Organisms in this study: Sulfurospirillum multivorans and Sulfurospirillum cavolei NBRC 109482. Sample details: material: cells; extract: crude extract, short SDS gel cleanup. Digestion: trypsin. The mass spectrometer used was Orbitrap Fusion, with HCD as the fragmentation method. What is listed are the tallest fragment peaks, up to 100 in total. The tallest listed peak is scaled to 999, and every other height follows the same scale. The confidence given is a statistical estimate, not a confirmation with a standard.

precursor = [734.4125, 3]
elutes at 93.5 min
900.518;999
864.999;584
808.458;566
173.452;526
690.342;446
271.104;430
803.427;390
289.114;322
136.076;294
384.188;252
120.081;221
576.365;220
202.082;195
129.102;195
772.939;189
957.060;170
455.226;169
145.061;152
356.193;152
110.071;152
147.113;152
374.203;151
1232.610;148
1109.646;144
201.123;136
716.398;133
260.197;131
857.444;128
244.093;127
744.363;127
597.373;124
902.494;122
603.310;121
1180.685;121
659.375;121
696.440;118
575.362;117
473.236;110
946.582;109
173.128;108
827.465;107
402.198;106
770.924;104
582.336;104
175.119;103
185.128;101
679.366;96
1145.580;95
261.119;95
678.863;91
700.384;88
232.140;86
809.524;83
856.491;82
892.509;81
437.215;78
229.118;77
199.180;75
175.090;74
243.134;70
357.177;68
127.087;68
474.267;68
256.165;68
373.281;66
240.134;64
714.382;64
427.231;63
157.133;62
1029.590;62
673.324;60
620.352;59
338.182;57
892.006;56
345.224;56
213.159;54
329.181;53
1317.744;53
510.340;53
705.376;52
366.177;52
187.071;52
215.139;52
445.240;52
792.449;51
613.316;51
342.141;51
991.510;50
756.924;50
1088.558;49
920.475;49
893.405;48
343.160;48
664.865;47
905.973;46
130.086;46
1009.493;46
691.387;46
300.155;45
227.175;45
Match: SGGSIAIALNHAYHIVSHILK (confidence 99%)
PTMs: none; Calculated mass: 2200.2117 Da; Matched intensity: 59%; Bonds covered: 19 of 20; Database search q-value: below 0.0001; Protein match: Thioredoxin reductase (SMUL_1623, A0AA86ANX5); Protein positions: 295-315; Taxon: Sulfurospirillum multivorans; Stretches of unproven order: S1-G2
Ions assigned: 110.071 (imm(H)); 129.102 (y1-H2O); 130.086 (y1-NH3); 136.076 (imm(Y)); 145.061 (b2); 147.113 (y1); 157.133 (IA-CO internal); 173.128 (SI-CO internal); 185.128 (IA internal); 199.180 (IL-CO internal); 201.123 (SI internal); 202.082 (b3); 213.159 (IV internal); 227.175 (IL internal); 256.165 (AIA internal); 260.197 (y2); 261.119 (a4); 271.104 (b4-H2O); 289.114 (b4); 329.181 (GSIA internal); 338.182 (SHI internal); 373.281 (y3); 374.203 (a5); 384.188 (b5-H2O); 402.198 (b5); 445.240 (a6); 455.226 (b6-H2O); 473.236 (b6); 510.340 (y4); 582.336 (y10-NH3++); 597.373 (y5); 659.375 (y11++); 696.440 (y6); 716.398 (y12++); 772.939 (y13++); 808.458 (y14++); 809.524 (y7); 856.491 (y15-NH3++); 864.999 (y15++); 892.006 (y16-NH3++); 892.509 (y16-NH3++ isotope); 900.518 (y16++); 905.973 (b18-H2O++); 946.582 (y8); 957.060 (y17++); 1109.646 (y9); 1180.685 (y10); 1317.744 (y11)